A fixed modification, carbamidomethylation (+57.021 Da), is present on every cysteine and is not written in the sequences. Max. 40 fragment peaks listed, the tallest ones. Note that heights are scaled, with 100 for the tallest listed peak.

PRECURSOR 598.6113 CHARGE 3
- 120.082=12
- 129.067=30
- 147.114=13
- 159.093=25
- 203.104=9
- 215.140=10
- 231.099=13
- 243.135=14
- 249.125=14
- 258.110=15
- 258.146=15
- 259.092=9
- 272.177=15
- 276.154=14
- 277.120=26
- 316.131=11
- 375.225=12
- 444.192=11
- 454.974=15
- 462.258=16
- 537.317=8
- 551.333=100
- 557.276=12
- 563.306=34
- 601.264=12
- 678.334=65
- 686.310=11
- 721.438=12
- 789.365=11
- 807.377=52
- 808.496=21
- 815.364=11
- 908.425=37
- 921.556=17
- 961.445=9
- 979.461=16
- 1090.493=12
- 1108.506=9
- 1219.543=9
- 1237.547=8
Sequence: GAEWLEEATEDTSVEK (confidence 0.99)
Molecular formula: C76H116N18O32
Mass error: +6.6 ppm
Explained intensity: 66%
Backbone bonds with an ion: 14 of 15
From protein: Ubiquitin-associated domain-containing protein 1 (UBAC1, Q9BSL1)
Measured neutral mass: 1792.812 Da
Labelled peaks:
678.33,y6
807.38,y7
908.43,y8
563.31,y5
129.07,b2
159.09,W immonium
979.46,y9
462.26,y4
258.15,y2-H2O
258.11,b3
276.15,y2
243.14,int. LE
231.10,int. TE
147.11,y1
375.23,y3
1090.49,y10-H2O
557.28,b5
316.13,int. EW
789.37,y7-H2O
444.19,b4
815.36,b7
215.14,int. LE-CO
1108.51,y10
259.09,int. EE
1219.54,y11-H2O
203.10,int. TE-CO
961.45,y9-H2O
1237.55,y11

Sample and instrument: Biological source: Homo sapiens. These are HCD spectra.